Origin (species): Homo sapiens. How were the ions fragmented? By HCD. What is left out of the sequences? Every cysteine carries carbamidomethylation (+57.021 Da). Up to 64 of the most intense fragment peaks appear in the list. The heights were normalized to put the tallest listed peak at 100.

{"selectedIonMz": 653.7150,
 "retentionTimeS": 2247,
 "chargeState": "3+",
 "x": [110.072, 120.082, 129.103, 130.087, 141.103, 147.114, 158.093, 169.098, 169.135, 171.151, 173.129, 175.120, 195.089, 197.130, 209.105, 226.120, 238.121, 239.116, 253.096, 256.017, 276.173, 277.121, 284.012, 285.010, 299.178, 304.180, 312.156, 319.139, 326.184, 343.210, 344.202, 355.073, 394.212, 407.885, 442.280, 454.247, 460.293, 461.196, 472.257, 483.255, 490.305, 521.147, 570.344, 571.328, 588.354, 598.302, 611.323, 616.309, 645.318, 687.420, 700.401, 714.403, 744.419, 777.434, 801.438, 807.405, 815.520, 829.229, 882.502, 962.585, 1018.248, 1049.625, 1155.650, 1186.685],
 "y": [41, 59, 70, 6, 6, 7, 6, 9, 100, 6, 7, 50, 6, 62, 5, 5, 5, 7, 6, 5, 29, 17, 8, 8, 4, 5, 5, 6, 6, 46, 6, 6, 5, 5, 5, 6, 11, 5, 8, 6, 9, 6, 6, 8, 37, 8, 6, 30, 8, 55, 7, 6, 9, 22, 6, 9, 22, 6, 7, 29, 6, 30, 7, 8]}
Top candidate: PVFKSITHSFKVQTLAR
Assignment confidence: very strong
Modified residues: none
Calculated mass: 1958.1102 Da
Bonds covered: 11 of 16
Protein: Phytanoyl-CoA dioxygenase domain-containing protein 1 (PHYHD1, Q5SRE7)
Location: 112-128
Neutral mass: 1958.123 Da
Fragment assignments: immonium H (110.072), immonium F (120.082), y1-NH3 (158.093), a2 (169.135), y1 (175.120), b2 (197.130), internal-TH (239.116), internal-FK (276.173), b3-H2O (326.184), b3 (344.202), y4-H2O (442.280), y4 (460.293), y5-H2O (570.344), y5-NH3 (571.328), y5 (588.354), y6 (687.420), y13++ (744.419), y7 (815.520), y8 (962.585), y9 (1049.625), y10 (1186.685)